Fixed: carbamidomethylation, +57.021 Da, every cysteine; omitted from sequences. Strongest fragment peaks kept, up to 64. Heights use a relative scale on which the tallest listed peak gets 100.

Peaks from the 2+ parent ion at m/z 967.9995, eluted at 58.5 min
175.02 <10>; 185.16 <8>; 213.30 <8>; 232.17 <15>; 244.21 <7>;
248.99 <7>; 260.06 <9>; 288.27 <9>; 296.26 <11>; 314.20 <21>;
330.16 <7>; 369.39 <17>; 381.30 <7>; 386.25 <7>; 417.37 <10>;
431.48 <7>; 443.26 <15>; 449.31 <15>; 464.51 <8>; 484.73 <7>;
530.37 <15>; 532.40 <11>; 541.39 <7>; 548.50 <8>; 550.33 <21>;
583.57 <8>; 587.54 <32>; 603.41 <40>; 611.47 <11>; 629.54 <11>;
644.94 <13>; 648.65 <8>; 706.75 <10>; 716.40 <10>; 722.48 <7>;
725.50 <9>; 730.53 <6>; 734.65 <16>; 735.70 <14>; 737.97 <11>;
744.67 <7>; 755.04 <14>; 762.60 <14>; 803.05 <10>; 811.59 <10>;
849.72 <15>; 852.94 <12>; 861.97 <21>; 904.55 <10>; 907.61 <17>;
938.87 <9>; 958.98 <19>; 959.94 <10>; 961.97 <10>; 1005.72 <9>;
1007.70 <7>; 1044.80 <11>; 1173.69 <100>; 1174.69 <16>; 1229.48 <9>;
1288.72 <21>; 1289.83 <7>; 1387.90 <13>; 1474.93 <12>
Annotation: y1 = 175.02, a2 = 185.16, b2 = 213.30, y2 = 232.17, b3-H2O = 296.26, b3 = 314.20, y3 = 369.39, b4-H2O = 443.26, b5-H2O = 530.37, b5 = 548.50, y11^2 = 587.54, y5 = 603.41, b6-H2O = 629.54, y12^2 = 644.94, y6-H2O = 716.40, y6 or a7 = 734.65, y14^2 = 737.97, b7-H2O = 744.67, b7 = 762.60, y15^2 = 811.59, y16^2 = 861.97, y8 = 904.55, parent-H2O^2 = 958.98, y9 = 1005.72, y11 = 1173.69, y11 13C = 1174.69, y12 = 1288.72, y12 13C = 1289.83, y13 = 1387.90, y14 = 1474.93
Best candidate: IVTFSVDPATGIMPHHGR
P(correct): 0.99
Chemical formula: C86H135N25O24S
Monoisotopic mass: 1933.9833 Da
Error: +0.6 ppm
Cleavages seen: 12 of 17
Protein match: Succinate--CoA ligase [ADP-forming] subunit beta (sucC, A0A1S1P7B2)
Location: 154-171
Protein's organism: Methylorubrum extorquens
Neutral mass: 1933.984 Da
Residues whose order the peaks leave open: I1-V2, P8-A9, G11-M13, P14-H15

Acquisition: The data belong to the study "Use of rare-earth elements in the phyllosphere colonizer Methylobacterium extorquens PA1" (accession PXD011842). Organism of origin: Methylorubrum extorquens PA1. Conditions of this sample: strain: PA1; material: bacterial cells. Enzyme: trypsin. Fragmentation was carried out by HCD, with Orbitrap Fusion as the instrument. Fragment masses are of low resolution, good to about 0.5 m/z.